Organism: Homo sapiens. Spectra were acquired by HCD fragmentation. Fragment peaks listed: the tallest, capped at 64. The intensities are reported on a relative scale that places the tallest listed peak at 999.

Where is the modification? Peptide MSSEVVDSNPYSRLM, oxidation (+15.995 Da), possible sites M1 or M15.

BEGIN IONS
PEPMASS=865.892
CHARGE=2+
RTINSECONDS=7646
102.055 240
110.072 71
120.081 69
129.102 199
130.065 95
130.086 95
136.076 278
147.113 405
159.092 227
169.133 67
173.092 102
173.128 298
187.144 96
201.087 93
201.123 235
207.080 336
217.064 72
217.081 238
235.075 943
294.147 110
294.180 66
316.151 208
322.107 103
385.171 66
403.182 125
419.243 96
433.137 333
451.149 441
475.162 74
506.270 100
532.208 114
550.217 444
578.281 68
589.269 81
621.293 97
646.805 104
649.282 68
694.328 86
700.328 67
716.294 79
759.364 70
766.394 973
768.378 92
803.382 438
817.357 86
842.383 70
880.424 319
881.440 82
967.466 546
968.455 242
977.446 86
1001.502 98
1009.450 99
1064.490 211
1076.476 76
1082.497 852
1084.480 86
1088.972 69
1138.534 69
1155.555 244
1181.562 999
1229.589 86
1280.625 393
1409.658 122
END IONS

Agreement with b2 at 235.075, y6 at 766.394 and y10 at 1181.562 is found for M1 but not for M15. The modification resides on M1; written in full, M(+15.99)SSEVVDSNPYSRLM.

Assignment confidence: confident, 99%
Assignments: 102.055: Imm-E, 136.076: Imm-Y, 207.080: a2, 217.064: b2-H2O, 217.081: int(SE), 235.075: b2, 316.151: int(SEV), 322.107: b3, 403.182: int(SSEV), 419.243: y3, 433.137: b4-H2O, 451.149: b4, 506.270: y4, 532.208: b5-H2O, 550.217: b5, 621.293: a6, 649.282: b6, 766.394: y6, 880.424: y7, 967.466: y8, 1064.490: y9-H2O, 1082.497: y9, 1181.562: y10, 1280.625: y11, 1409.658: y12